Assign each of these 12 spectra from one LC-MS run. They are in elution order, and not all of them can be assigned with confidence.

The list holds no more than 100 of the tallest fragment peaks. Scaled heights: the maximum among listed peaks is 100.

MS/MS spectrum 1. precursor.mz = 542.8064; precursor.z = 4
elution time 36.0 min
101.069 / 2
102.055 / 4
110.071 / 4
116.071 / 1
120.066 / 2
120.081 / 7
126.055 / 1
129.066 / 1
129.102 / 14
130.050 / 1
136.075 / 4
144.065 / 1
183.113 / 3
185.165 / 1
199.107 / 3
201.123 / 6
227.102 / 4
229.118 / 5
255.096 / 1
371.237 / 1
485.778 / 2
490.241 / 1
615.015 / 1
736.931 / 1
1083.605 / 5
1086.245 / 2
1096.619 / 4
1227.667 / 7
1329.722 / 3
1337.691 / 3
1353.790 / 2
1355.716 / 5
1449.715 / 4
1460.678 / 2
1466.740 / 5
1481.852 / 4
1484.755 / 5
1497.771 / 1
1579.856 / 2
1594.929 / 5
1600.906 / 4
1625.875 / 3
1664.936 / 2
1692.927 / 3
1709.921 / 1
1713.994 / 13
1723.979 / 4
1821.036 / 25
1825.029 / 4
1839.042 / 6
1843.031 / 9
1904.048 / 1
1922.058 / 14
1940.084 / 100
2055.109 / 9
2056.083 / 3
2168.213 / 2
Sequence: IDPEIQKIRTAEREQIKT (0.90)
Molecular formula: C93H162N28O31
Precursor mass error: +0.2 ppm
Order taken from the database: K7-K17
Fragment assignments:
mz,ion
101.07,Imm-Q
102.06,y1-H2O
116.07,y2-NH3++
120.07,y1
199.11,internal PE-CO
201.12,a2
227.10,internal PE
229.12,b2
371.24,internal IRT
485.78,y16++++
615.02,y15+++
736.93,y12++
1600.91,y13
1713.99,y14
1825.03,y15-H2O
1843.03,y15
1922.06,y16-H2O
1940.08,y16
2055.11,y17

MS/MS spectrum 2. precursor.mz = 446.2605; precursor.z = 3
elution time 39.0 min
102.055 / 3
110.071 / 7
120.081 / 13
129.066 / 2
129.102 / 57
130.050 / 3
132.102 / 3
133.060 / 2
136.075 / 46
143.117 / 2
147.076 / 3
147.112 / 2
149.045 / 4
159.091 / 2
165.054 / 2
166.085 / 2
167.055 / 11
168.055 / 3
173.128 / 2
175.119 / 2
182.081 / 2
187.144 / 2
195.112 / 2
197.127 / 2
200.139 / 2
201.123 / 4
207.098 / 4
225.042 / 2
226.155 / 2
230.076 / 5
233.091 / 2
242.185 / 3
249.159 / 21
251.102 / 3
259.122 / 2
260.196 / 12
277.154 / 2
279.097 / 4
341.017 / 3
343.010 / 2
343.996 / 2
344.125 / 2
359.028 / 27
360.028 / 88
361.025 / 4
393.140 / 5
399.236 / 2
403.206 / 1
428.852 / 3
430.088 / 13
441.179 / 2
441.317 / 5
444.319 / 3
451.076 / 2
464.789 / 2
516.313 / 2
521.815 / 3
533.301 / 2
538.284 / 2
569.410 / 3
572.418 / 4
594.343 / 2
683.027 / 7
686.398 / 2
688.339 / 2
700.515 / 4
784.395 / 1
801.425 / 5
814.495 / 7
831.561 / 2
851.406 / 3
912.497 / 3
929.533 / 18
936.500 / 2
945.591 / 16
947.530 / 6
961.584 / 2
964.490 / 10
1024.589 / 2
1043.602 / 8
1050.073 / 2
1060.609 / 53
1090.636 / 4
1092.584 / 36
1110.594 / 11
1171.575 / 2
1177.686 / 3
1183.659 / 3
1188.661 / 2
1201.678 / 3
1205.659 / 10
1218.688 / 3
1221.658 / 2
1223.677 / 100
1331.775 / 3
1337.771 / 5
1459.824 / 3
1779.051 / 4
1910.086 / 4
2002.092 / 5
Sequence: LYDNMKKALKL (0.99)
Molecular formula: C61H105N15O16S
Precursor mass error: +0.9 ppm
Order taken from the database: N4-K6
Fragment assignments:
mz,ion
132.10,y1
136.08,Imm-Y
187.14,y3++
242.19,y2-H2O
249.16,a2
260.20,y2
277.15,b2
393.14,internal YDN
441.32,internal KKAL
444.32,y4
464.79,y8-NH3++
572.42,y5
936.50,a8
945.59,y8
964.49,b8
1060.61,y9
1205.66,b10
1223.68,y10

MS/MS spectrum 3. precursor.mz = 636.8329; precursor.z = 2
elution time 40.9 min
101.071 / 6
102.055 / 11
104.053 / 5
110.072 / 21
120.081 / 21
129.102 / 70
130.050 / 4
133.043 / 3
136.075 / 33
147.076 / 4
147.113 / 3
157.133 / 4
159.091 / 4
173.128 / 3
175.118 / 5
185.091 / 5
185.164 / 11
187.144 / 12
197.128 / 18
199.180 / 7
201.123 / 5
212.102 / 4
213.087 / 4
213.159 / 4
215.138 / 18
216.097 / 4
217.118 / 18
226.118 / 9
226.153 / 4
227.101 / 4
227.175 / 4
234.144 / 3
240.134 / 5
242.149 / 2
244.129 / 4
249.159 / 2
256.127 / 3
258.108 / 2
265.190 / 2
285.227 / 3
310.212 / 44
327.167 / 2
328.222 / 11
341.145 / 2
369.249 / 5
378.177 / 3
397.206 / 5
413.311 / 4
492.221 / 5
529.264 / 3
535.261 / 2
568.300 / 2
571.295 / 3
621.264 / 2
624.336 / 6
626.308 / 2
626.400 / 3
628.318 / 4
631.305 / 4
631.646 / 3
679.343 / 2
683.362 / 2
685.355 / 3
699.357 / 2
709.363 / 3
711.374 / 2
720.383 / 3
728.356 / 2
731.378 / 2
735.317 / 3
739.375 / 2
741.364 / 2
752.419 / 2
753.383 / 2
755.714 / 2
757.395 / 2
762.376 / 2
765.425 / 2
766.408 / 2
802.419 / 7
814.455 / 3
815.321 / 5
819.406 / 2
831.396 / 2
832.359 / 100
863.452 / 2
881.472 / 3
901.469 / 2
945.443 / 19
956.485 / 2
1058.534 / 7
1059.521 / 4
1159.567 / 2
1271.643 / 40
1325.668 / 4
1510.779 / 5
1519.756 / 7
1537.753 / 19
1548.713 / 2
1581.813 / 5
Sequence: ITLLPNENC(cam)AK (0.99)
Molecular formula: C54H93N15O18S
Precursor mass error: -2.5 ppm
Order taken from the database: P5-N6, C9-A10
Fragment assignments:
mz,ion
102.06,Imm-E
129.10,y1-H2O
133.04,Imm-C(cam)
147.11,y1
187.14,a2
197.13,b2-H2O
201.12,y2-NH3
215.14,b2
310.21,b3-H2O
328.22,b3
341.15,internal PNE
378.18,y3
492.22,y4
621.26,y5
628.32,precursor-NH3++
832.36,y7
945.44,y8
1058.53,y9
1159.57,y10

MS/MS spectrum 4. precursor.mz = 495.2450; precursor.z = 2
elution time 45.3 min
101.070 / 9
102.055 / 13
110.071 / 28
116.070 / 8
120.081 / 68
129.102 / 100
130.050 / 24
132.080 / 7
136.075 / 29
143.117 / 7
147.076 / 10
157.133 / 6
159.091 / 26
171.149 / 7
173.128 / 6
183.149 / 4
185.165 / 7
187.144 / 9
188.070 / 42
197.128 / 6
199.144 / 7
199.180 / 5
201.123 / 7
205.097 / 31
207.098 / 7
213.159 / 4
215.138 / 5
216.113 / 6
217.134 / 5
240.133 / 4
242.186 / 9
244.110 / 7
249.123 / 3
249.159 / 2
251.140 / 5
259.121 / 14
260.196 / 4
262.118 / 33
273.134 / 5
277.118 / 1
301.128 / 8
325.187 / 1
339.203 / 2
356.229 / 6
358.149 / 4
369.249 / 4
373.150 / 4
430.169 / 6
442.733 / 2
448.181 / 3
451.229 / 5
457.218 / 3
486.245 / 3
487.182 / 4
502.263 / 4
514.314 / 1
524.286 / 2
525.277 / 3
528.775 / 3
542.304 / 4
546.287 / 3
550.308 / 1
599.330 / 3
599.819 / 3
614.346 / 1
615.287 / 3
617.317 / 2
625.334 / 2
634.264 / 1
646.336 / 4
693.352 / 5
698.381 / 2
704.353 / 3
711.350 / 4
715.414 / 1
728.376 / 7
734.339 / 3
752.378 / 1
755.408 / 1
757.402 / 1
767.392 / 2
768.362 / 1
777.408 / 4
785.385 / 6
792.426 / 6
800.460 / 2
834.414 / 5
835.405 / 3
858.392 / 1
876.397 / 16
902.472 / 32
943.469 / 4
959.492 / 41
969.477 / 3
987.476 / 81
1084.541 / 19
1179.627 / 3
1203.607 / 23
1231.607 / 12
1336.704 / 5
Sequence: LKNWGEGW (0.98)
Molecular formula: C47H64N12O12
Precursor mass error: -1.2 ppm
Order taken from the database: none
Fragment assignments:
mz,ion
102.06,Imm-E
159.09,Imm-W
205.10,y1
242.19,b2
262.12,y2
339.20,b3-NH3
356.23,b3
373.15,y3-H2O
430.17,y4-H2O
448.18,y4
514.31,a4
525.28,b4-NH3
542.30,b4
599.33,b5
634.26,y5
711.35,b6-NH3
728.38,b6
757.40,a7
768.36,b7-NH3
785.39,b7
858.39,y7-H2O
876.40,y7

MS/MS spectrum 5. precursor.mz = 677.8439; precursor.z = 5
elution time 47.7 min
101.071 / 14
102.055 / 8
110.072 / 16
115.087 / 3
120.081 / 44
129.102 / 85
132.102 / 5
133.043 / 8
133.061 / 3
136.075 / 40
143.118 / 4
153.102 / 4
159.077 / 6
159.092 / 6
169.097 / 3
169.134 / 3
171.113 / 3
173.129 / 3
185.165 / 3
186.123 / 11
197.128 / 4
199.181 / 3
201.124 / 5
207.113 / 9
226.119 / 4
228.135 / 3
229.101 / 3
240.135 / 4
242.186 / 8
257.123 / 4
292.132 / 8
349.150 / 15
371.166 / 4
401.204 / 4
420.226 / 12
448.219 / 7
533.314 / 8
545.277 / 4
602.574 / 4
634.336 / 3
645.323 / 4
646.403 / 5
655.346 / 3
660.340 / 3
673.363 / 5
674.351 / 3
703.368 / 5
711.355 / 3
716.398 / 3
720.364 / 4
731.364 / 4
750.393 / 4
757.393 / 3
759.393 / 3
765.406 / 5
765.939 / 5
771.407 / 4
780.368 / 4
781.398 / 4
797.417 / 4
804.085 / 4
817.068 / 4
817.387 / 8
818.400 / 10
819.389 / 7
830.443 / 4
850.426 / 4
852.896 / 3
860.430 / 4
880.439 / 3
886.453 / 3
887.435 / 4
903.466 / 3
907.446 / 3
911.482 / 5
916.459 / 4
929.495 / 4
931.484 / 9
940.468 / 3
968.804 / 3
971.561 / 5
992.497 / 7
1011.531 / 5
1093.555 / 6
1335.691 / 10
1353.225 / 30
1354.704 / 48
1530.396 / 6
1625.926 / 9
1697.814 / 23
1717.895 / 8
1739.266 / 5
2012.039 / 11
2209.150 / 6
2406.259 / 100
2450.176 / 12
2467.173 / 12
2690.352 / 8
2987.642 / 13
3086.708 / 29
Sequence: unassigned

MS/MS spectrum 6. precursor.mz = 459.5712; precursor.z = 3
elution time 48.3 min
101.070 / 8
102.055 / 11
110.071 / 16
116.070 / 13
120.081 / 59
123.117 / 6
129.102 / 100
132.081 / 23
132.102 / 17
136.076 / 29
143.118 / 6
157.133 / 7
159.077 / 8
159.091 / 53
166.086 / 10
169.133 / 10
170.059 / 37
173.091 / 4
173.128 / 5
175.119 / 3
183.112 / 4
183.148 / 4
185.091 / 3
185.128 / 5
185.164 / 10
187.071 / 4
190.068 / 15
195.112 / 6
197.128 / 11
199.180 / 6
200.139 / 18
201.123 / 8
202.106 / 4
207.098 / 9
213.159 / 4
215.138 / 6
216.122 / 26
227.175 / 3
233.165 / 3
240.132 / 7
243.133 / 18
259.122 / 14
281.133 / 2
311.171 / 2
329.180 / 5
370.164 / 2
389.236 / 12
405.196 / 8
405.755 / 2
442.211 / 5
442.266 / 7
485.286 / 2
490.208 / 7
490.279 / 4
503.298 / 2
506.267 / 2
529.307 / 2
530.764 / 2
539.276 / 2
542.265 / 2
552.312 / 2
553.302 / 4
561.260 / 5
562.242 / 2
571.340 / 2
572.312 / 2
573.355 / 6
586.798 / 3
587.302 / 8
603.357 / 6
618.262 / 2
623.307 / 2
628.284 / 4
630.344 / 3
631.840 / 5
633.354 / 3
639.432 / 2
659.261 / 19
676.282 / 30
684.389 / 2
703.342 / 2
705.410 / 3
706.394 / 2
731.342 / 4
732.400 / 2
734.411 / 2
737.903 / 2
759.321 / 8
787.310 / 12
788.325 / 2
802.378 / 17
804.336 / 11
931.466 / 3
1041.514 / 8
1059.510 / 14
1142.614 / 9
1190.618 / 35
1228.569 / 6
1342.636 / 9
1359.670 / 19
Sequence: WSRMDQLAKEL (0.95)
Molecular formula: C60H97N17O18S
Precursor mass error: -0.0 ppm
Order taken from the database: S2-M4, L7-A8, K9-E10
Fragment assignments:
mz,ion
101.07,Imm-Q
102.06,Imm-E
132.10,y1
159.09,Imm-W
207.10,b3-NH3++
243.13,y2-H2O
281.13,b4++
311.17,internal AKE-H2O
329.18,internal AKE
389.24,y3
442.27,y4-H2O
490.21,internal SRMD
561.26,b4
573.36,y5
586.80,y10-H2O++
587.30,y10-NH3++
623.31,b10++
659.26,b5-NH3
676.28,b5
684.39,y6-NH3
787.31,b6-NH3
804.34,b6
1190.62,y10
1228.57,b10-NH3

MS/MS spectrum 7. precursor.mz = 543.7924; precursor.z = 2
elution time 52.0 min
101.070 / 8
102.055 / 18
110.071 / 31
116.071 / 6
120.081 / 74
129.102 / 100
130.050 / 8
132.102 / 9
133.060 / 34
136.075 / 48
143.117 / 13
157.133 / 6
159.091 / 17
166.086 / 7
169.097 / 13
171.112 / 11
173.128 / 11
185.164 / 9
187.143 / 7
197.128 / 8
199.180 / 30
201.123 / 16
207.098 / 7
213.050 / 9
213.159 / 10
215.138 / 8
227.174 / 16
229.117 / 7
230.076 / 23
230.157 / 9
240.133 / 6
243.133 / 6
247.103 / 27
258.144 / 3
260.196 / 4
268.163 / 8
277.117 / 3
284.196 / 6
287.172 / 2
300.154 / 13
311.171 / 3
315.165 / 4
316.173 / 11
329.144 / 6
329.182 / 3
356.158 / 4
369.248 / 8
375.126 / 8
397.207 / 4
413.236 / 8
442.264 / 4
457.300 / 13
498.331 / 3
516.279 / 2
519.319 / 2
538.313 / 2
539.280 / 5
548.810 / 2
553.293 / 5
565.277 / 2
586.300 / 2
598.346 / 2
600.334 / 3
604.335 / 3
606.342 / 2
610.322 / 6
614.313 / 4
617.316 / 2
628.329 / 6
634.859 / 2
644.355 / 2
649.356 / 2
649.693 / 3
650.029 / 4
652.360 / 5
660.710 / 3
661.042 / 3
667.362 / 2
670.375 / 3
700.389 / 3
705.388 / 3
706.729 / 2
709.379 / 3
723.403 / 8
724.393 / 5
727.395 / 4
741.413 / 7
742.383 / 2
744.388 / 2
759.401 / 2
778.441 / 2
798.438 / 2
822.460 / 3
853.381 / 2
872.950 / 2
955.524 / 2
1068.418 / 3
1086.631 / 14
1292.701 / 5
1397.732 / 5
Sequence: LLGELGSAVNN (0.98)
Molecular formula: C46H79N13O17
Precursor mass error: -1.3 ppm
Order taken from the database: L5-S7
Fragment assignments:
mz,ion
102.06,Imm-E
133.06,y1
199.18,a2
227.17,b2
230.08,y2-NH3
247.10,y2
284.20,b3
329.14,y3-NH3
413.24,b4
652.36,b7-H2O
670.38,b7
723.40,b8-H2O
741.41,b8

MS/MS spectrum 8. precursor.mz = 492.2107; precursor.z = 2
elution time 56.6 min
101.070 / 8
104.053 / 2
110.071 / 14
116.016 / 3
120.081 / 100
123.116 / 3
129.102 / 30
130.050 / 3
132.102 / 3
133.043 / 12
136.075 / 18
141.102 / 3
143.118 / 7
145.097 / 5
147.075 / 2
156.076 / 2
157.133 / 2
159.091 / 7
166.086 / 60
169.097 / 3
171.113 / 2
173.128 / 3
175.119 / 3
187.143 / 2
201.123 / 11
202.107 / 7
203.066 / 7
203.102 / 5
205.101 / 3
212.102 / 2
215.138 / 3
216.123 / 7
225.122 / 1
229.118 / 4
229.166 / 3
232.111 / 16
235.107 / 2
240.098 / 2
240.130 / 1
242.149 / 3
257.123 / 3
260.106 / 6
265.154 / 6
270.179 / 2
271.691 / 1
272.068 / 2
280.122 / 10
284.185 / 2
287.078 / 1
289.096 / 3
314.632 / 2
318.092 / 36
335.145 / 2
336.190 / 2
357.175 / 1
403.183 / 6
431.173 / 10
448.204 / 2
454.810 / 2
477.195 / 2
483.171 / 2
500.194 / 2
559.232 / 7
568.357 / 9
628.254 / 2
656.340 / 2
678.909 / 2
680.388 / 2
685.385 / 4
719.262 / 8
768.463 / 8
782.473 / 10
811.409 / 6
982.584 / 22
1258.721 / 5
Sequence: SDDLQC(cam)VF (0.90)
Molecular formula: C41H62N10O16S
Precursor mass error: +0.3 ppm
Order taken from the database: S1-D2
Fragment assignments:
mz,ion
101.07,Imm-Q
120.08,Imm-F
133.04,Imm-C(cam)
166.09,y1
201.12,internal DL-CO
203.07,b2
229.12,internal DL
232.11,internal C(cam)V-CO
242.15,internal LQ
260.11,internal C(cam)V
265.15,y2
289.10,internal QC(cam)
318.09,b3
357.18,internal DLQ
403.18,a4
431.17,b4
559.23,b5
719.26,b6

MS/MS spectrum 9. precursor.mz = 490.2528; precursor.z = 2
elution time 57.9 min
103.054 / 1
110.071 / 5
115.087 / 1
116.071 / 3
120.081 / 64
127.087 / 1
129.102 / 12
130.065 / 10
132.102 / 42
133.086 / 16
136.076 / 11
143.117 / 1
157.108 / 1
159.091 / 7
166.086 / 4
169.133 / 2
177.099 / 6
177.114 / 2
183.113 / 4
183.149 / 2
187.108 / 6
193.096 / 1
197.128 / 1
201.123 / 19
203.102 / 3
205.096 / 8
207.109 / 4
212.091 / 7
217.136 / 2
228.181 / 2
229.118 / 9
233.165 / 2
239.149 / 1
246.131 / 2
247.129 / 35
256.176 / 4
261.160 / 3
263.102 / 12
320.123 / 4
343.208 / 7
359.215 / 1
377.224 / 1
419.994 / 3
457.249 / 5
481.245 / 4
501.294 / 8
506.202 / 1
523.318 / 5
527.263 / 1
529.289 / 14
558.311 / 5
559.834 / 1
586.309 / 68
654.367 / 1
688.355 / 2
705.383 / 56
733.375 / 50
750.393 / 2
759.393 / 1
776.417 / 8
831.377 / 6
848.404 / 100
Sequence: RVSWGFDL (0.95)
Molecular formula: C46H66N12O12
Precursor mass error: -1.3 ppm
Order taken from the database: R1-V2
Fragment assignments:
mz,ion
120.08,Imm-F
132.10,y1
159.09,Imm-W
187.11,internal VS
205.10,internal GF
228.18,a2
229.12,y2-H2O
239.15,b2-NH3
247.13,y2
256.18,b2
263.10,internal FD
320.12,internal GFD
343.21,b3
481.25,precursor-H2O++
501.29,a4
506.20,internal WGFD
529.29,b4
558.31,a5
586.31,b5
705.38,a6
733.38,b6
831.38,b7-NH3
848.40,b7

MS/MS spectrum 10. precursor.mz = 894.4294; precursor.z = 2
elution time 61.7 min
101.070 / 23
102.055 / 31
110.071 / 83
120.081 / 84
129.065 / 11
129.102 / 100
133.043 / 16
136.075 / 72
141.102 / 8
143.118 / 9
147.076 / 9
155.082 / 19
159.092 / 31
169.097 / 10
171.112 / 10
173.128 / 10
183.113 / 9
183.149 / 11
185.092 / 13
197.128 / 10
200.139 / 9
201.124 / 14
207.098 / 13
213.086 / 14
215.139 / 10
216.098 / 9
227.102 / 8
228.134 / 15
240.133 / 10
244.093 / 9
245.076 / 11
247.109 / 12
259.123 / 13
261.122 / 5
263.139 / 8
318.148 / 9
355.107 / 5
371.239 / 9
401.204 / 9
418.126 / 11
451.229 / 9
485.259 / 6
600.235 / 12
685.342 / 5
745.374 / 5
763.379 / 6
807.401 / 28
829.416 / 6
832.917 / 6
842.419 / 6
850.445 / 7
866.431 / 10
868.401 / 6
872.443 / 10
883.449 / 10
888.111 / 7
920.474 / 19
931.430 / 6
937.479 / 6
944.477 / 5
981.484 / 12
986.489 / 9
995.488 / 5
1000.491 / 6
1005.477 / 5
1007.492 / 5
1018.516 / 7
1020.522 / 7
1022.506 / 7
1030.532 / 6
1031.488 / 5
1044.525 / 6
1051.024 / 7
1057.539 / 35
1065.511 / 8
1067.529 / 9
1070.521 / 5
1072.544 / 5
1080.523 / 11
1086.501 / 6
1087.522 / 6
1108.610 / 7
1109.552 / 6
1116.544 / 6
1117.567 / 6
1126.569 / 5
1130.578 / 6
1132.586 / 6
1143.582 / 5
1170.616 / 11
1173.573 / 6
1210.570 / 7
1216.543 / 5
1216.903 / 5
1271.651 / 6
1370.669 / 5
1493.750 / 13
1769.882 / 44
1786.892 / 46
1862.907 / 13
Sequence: (ac)-MEDVTLHIVERPYSG (0.65); or something unlisted (0.35)
Fragment assignments:
mz,ion
102.06,Imm-E
110.07,Imm-H
136.08,Imm-Y
418.13,b3
600.24,b5-H2O
807.40,y7
868.40,b7
920.47,y8
981.48,b8
1057.54,y9
1080.52,b9
1170.62,y10
1271.65,y11

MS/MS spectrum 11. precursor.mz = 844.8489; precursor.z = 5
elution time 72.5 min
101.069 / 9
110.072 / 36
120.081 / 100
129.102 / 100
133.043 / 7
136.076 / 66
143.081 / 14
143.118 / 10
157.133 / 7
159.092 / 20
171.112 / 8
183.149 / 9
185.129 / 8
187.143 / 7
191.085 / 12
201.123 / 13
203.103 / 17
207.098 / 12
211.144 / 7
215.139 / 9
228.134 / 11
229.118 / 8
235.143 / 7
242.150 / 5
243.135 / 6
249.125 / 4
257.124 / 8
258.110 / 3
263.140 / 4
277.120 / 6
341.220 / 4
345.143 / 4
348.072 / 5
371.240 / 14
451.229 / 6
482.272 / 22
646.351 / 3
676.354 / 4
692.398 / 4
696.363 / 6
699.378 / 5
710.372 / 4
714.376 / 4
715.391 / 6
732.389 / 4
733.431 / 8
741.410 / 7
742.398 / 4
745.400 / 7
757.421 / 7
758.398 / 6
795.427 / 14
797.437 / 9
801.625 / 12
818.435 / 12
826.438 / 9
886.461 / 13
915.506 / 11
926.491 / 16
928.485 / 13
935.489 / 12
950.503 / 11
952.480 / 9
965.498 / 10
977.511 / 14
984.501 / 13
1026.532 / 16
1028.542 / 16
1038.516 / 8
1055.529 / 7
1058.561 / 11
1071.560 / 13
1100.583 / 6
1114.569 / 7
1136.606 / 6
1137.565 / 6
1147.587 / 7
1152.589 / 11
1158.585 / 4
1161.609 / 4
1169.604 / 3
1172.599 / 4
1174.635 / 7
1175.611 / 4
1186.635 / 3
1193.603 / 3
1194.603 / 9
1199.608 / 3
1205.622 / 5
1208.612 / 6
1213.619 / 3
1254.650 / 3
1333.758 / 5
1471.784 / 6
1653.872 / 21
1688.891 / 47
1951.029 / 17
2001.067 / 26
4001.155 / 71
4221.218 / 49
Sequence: not identified

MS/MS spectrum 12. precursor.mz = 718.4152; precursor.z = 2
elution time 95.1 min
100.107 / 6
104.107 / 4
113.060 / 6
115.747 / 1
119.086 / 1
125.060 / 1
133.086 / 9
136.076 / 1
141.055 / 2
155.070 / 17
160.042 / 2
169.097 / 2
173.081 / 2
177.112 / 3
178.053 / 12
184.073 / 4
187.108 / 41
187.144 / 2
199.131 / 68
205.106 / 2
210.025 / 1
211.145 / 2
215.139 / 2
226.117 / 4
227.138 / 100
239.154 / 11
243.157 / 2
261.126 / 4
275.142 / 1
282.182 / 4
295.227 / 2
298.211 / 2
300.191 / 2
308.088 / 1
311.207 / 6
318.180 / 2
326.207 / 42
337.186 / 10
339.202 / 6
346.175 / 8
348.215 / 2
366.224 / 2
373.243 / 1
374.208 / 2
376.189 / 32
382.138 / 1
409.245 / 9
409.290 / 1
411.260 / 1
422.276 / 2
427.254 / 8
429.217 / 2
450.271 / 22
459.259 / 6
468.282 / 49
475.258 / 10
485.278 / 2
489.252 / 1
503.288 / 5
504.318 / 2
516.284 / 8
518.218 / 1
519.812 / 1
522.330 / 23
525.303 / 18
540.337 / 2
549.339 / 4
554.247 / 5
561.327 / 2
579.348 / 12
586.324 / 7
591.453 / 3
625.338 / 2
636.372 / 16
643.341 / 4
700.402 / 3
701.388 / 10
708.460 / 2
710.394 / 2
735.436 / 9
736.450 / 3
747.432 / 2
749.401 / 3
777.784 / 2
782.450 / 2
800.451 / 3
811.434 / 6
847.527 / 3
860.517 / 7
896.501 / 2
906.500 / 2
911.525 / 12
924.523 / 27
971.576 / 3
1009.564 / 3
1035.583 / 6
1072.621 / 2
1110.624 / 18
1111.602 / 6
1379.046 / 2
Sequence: no peptide assigned

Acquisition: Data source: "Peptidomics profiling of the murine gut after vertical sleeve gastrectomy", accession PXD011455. Source organism: Mus musculus. Experimental condition: extract: 80% acetonitrile supernatant, HLB solid phase extraction, reduced and alkylated peptides. No protease was used to prepare these peptides. Instrument = Q Exactive.